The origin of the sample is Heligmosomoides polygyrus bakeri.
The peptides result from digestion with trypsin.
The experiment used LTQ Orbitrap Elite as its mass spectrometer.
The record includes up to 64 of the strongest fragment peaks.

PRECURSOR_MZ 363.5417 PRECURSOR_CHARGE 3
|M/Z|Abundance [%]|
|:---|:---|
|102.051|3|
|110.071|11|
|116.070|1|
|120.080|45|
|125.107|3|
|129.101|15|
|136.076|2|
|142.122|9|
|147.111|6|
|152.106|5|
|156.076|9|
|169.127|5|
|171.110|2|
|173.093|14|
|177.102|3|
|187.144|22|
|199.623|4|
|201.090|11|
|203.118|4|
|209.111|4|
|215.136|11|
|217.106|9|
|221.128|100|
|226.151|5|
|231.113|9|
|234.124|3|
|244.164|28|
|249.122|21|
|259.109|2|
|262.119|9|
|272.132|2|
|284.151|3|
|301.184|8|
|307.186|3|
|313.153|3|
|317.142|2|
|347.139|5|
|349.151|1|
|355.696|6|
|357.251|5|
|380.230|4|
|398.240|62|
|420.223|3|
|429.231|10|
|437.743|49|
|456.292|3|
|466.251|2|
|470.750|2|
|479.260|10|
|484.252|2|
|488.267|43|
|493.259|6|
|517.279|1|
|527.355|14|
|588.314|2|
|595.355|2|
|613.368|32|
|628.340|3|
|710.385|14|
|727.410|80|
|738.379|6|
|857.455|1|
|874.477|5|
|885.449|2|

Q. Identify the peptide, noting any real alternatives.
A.
#1 LTFNSKPGPK - very strong, 99%

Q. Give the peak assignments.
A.
mz,ion
120.080,immonium F
129.101,y1-H2O
147.111,y1
187.144,a2
199.623,y4++
215.136,b2
221.128,internal-TF-CO
231.113,internal-TF-H2O
234.124,internal-FN-CO
244.164,y2
249.122,internal-TF
262.119,internal-FN
301.184,y3
307.186,y6++
349.151,internal-FNS
355.696,y7-NH3++
380.230,y4-H2O
398.240,y4
429.231,y8-NH3++
437.743,y8++
479.260,y9-H2O++
488.267,y9++
595.355,y6-H2O
613.368,y6
710.385,y7-NH3
727.410,y7
857.455,y8-NH3
874.477,y8

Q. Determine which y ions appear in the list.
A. y1, y2, y3, y4, y6, y7, y8 and y9.

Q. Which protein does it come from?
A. Sushi domain-containing protein (HPBE_LOCUS12678, A0A183FW91), residues 102 to 111.